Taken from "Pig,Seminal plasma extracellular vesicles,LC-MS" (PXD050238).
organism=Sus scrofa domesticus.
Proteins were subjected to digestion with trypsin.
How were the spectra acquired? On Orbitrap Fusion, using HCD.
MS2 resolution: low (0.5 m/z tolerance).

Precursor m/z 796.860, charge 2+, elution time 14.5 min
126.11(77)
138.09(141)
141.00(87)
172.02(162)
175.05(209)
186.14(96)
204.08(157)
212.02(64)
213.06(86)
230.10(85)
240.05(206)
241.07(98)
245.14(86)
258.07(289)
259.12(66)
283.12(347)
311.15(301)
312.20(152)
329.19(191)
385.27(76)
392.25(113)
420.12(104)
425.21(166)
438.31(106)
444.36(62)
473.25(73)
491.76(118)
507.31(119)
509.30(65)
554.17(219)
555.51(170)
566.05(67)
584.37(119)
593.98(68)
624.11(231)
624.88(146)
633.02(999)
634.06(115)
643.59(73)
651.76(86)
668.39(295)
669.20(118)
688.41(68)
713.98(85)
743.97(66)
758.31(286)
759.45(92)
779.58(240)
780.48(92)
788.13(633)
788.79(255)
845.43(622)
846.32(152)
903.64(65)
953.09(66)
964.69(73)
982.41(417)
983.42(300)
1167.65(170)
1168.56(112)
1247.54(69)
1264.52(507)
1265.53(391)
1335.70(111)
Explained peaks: 175.05 (y1 +R), 425.21 (y3 +YS), 554.17 (y4 +E), 758.31 (y6 +GF), 845.43 (y7 +S), 982.41 (y8 +H), 491.76 (y8++), 584.37 (y10++ +GQ), 1264.52 (y11 +P), 633.02 (y11++), 1335.70 (y12 +A), 668.39 (y12++), 258.07 (b2 +QE), 329.19 (b3 +A), 245.14 (y2-NH3), 1247.54 (y11-NH3), 240.05 (b2-H2O), 311.15 (b3-H2O), 230.10 (a2), 788.13 (prec-H2O++), 759.45 (y6 iso1), 846.32 (y7 iso1), 983.42 (y8 iso1), 1265.53 (y11 iso1)
ID: QEAPGQHSGFEYSR [confident, 99%]
Mods: none
Chemical formula: C68H97N21O24
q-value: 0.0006
Observed mass: 1591.705 Da